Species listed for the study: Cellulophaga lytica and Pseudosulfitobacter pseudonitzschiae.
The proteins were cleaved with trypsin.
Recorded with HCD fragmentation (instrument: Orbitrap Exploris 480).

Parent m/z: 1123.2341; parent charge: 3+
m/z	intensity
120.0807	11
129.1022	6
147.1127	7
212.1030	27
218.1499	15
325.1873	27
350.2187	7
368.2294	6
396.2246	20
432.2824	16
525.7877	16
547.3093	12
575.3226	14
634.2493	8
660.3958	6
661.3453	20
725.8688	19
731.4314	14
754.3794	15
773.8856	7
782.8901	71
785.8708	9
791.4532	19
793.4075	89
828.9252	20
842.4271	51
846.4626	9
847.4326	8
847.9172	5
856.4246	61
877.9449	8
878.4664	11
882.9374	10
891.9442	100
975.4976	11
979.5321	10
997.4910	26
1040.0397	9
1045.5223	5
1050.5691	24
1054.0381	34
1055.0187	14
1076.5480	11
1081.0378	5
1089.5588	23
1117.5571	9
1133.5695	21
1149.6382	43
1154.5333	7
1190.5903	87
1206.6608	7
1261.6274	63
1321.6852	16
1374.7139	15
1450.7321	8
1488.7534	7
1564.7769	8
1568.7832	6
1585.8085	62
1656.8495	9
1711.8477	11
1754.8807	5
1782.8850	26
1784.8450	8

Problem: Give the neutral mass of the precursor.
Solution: First m/z − 1.00728, then × 3: 3366.680 Da.

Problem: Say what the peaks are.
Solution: 120.0807 immonium F | 129.1022 y1-H2O | 147.1127 y1 | 212.1030 internal PN | 218.1499 y2 | 325.1873 internal PNL | 350.2187 b3 | 396.2246 internal APNL | 432.2824 y4 | 525.7877 b10++ | 547.3093 y5 | 575.3226 b11++ | 660.3958 y6 | 661.3453 b13++ | 725.8688 b14++ | 731.4314 y7 | 754.3794 b15++ | 773.8856 b16-H2O++ | 782.8901 b16++ | 791.4532 b7 | 793.4075 y16++ | 828.9252 y17++ | 846.4626 y8 | 847.9172 b17-NH3++ | 856.4246 b17++ | 882.9374 b18-H2O++ | 891.9442 b18++ | 975.4976 y9 | 979.5321 b9 | 997.4910 b20++ | 1045.5223 b21-NH3++ | 1050.5691 b10 | 1054.0381 b21++ | 1076.5480 y10 | 1081.0378 b22-NH3++ | 1089.5588 b22++ | 1117.5571 prec-NH3+++ | 1133.5695 y11 | 1149.6382 b11 | 1190.5903 y12 | 1206.6608 b12 | 1261.6274 y13 | 1321.6852 b13 | 1374.7139 y14 | 1450.7321 b14 | 1488.7534 y15 | 1564.7769 b16 | 1568.7832 y16-NH3 | 1585.8085 y16 | 1656.8495 y17 | 1711.8477 b17 | 1754.8807 a18 | 1782.8850 b18

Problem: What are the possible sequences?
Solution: VLHDRGLSTAVGDEGGFAPNLAGGTEDALDTIAK [0.99]

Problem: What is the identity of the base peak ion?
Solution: The peak at m/z 891.9442 belongs to b18++, i.e. the first 18 residues (VLHDRGLSTAVGDEGGFA), charge 2+.

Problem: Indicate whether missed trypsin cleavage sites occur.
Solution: Missed cleavage count: 1; located after R5.